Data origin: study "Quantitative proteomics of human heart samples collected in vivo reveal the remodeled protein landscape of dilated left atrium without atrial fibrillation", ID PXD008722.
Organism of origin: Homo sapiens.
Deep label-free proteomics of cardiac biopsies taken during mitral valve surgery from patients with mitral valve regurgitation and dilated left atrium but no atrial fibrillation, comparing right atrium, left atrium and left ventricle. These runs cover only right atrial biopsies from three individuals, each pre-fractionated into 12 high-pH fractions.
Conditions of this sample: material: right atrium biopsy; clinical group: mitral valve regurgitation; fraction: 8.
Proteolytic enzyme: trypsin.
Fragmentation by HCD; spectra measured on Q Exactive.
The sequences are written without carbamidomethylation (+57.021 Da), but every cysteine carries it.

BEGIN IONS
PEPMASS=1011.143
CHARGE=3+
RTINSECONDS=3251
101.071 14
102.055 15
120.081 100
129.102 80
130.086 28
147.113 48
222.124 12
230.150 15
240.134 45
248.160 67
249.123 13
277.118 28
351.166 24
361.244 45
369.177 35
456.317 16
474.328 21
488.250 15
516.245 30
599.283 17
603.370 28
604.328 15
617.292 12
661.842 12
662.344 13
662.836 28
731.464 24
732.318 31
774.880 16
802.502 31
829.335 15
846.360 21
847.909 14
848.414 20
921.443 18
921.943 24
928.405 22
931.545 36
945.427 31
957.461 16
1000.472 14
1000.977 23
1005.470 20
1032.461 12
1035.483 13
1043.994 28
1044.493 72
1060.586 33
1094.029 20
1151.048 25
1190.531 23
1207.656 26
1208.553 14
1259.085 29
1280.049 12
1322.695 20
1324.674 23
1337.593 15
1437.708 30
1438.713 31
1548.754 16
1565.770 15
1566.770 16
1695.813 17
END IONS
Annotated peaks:
ion	m/z
y1	147.113
y2	248.160
y3	361.244
y4	474.328
y5	603.370
y6	731.464
y7	802.502
y8	931.545
y9	1060.586
y10	1207.656
y10++	604.328
y11++	661.842
y12	1437.708
y13	1565.770
y14++	847.909
y15++	921.443
y17++	1000.472
y18++	1043.994
b2	240.134
b3	369.177
b4	516.245
b5	617.292
b6	732.318
b7	846.360
b8	945.427
b9	1032.461
b11	1190.531
b12	1337.593
y1-H2O	129.102
y1-NH3	130.086
y2-H2O	230.150
y4-H2O	456.317
y13-NH3	1548.754
y13-NH3++	774.880
y18-NH3++	1035.483
b2-H2O	222.124
b3-H2O	351.166
b5-H2O	599.283
b7-NH3	829.335
b8-NH3	928.405
a4	488.250
prec-NH3+++	1005.470
FT internal	249.123
EF internal	277.118
immonium Q	101.071
immonium E	102.055
immonium F	120.081
y11++ isotope	662.344
y14++ isotope	848.414
y15++ isotope	921.943
y17++ isotope	1000.977
y12 isotope	1438.713
y13 isotope	1566.770
Putative IDs: {"(-17.03)-QKEFTDNVSSAFEQDDFEEAKEILTK": "99%"}
PTMs: cyclisation to pyroglutamate on the N-terminus | Molecular formula: C133H199N31O50 | Calculated monoisotopic mass: 3030.3982 Da | Intensity explained: 83% | Cleavages seen: 23 of 25 | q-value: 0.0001 | Organism: Homo sapiens | Measured neutral mass: 3030.407 Da | Order not fixed by the main ion series: Q1-K2, S10-A11